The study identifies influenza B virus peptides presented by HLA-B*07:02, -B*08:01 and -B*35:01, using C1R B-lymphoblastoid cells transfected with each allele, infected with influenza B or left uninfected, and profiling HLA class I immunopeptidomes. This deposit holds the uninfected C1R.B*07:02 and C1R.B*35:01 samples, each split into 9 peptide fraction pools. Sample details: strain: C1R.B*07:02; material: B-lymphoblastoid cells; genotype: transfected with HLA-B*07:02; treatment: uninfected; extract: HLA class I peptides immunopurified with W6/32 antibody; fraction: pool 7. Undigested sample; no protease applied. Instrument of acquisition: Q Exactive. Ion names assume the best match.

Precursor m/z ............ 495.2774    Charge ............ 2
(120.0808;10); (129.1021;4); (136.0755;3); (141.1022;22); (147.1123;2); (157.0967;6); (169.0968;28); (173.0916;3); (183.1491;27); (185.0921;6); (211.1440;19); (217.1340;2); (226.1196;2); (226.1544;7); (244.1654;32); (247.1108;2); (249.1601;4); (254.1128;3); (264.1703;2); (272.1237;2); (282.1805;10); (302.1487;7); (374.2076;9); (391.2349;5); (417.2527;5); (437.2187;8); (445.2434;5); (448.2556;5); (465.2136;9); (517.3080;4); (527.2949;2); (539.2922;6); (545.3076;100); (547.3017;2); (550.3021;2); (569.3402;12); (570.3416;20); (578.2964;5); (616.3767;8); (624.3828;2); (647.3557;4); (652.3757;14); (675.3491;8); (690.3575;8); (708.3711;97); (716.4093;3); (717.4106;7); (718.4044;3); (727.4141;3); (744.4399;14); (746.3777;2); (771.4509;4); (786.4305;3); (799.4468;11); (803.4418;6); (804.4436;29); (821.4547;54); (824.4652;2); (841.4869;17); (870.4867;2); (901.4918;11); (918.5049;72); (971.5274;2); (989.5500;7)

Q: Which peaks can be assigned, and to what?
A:
m/z 147.1123: y1
m/z 244.1654: y2
m/z 391.2349: y3
m/z 448.2556: y4
m/z 545.3076: y5
m/z 708.3711: y6
m/z 821.4547: y7
m/z 918.5049: y8
m/z 169.0968: b2
m/z 282.1805: b3
m/z 445.2434: b4
m/z 129.1021: y1-18
m/z 226.1544: y2-18
m/z 374.2076: y3-17
m/z 264.1703: b3-18
m/z 141.1022: a2
m/z 989.5500: prec
m/z 183.1491: internal-PI-28
m/z 211.1440: internal-PI
m/z 302.1487: internal-PGF
m/z 465.2136: internal-YPGF
m/z 675.3491: internal-PIYPGF
m/z 120.0808: imm F
m/z 136.0755: imm Y

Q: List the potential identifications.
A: APIYPGFPK (confident)
Another precursor seems to contribute: SPSFPRPSL (2+), giving b2 185.0921, b3 272.1237, y5 569.3402, y6 716.4093, y7 803.4418